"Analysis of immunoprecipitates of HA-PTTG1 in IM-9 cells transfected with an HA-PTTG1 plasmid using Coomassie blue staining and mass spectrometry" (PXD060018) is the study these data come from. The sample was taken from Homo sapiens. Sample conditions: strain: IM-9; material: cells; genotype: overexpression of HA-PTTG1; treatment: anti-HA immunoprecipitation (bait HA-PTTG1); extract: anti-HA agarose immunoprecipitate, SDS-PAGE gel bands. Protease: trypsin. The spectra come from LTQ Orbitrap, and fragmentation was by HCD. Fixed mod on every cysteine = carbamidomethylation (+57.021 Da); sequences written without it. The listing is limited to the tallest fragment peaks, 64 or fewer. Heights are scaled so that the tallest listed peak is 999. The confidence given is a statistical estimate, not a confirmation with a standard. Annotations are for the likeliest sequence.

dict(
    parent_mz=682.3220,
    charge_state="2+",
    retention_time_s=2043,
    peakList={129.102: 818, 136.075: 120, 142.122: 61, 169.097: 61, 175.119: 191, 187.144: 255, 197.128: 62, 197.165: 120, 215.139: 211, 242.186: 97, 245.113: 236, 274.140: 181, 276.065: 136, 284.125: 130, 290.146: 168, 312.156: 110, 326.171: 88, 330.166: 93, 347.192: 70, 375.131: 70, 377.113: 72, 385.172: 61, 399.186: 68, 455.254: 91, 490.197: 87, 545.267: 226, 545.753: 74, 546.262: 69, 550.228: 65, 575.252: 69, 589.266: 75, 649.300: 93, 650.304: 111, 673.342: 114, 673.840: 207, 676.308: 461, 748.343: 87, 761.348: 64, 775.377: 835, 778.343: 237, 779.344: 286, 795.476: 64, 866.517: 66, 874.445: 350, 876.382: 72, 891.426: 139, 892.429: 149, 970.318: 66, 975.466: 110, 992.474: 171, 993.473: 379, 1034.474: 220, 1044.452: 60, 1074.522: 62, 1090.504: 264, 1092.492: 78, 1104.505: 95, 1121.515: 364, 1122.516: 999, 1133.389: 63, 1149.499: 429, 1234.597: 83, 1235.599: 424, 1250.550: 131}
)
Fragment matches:
| m/z | ion |
|---|---|
| 274.140 | y3 +PAS |
| 545.267 | y5 +RD |
| 676.308 | y6 +M |
| 775.377 | y7 +V |
| 874.445 | y8 +V |
| 1034.474 | y9 +C |
| 1149.499 | y10 +D |
| 575.252 | y10++ |
| 1250.550 | y11 +T |
| 215.139 | b2 +LT |
| 330.166 | b3 +D |
| 490.197 | b4 +C |
| 589.266 | b5 +V |
| 975.466 | b8 +VMR |
| 1090.504 | b9 +D |
| 545.753 | b9++ |
| 197.128 | b2-H2O |
| 312.156 | b3-H2O |
| 187.144 | a2 |
| 284.125 | internal DPA |
| 375.131 | internal DCV |
| 377.113 | internal TDC |
Top hit: LTDCVVMRDPAS
Conf.: almost certain
Modified residues: only the fixed ones; Precursor error: +1.7 ppm; Backbone bonds with an ion: 9 of 11; Species: Homo sapiens; Precursor neutral mass: 1362.629 Da; Residues whose order the peaks leave open: P10-S12